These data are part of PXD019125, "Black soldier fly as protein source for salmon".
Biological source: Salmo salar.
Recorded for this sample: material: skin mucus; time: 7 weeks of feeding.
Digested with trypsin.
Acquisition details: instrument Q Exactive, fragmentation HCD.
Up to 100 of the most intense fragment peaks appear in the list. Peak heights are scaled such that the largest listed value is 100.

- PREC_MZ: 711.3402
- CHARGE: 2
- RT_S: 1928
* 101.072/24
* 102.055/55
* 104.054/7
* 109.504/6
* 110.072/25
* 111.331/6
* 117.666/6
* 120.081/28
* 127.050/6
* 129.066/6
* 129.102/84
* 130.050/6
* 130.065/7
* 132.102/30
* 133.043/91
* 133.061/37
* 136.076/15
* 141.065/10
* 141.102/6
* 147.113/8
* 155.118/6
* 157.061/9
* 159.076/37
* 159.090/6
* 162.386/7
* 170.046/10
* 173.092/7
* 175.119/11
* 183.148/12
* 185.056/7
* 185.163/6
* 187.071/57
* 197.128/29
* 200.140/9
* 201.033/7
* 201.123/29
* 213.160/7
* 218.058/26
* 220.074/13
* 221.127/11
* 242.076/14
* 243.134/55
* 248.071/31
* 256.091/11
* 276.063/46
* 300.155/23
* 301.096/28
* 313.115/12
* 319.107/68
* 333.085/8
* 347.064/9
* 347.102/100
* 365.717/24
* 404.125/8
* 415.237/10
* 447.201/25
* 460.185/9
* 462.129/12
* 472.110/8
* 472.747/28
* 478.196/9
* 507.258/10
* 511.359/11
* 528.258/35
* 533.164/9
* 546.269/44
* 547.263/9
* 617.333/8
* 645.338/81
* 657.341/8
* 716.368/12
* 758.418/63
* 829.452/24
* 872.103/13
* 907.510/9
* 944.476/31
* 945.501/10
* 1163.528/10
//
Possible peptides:
  C[Carbamidomethyl]SAKVVIADC[Carbamidomethyl]GEL, almost certain
Mods: carbamidomethylation on C1 and carbamidomethylation on C10 | Chemical formula: C58H100N16O21S2 | Theoretical neutral mass: 1420.6690 Da | Precursor error: -2.2 ppm | Share of listed intensity explained: 64% | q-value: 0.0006 | Protein match: Peptidyl-prolyl cis-trans isomerase (PPIA, B9EPT4) | Protein positions: 152-164 | Neutral mass: 1420.666 Da
Peak identities: 102.055: immonium E, 132.102: y1, 133.043: a1, 141.065: int SA-H2O, 159.076: int SA, 185.163: int VI-CO, 187.071: int AD, 200.140: int AK, 213.160: int VI, 218.058: int C[Carbamidomethyl]G, 220.074: a2, 243.134: y2-H2O, 248.071: b2, 276.063: int DC[Carbamidomethyl], 300.155: y3-H2O, 301.096: b3-H2O, 319.107: b3, 333.085: int DC[Carbamidomethyl]G, 347.102: int ADC[Carbamidomethyl], 404.125: int ADC[Carbamidomethyl]G, 415.237: b8²⁺, 447.201: b4, 460.185: y4-H2O, 462.129: int DC[Carbamidomethyl]GE, 472.747: b9²⁺, 478.196: y4, 528.258: b5-H2O, 546.269: b5, 645.338: b6, 758.418: b7, 829.452: b8, 944.476: b9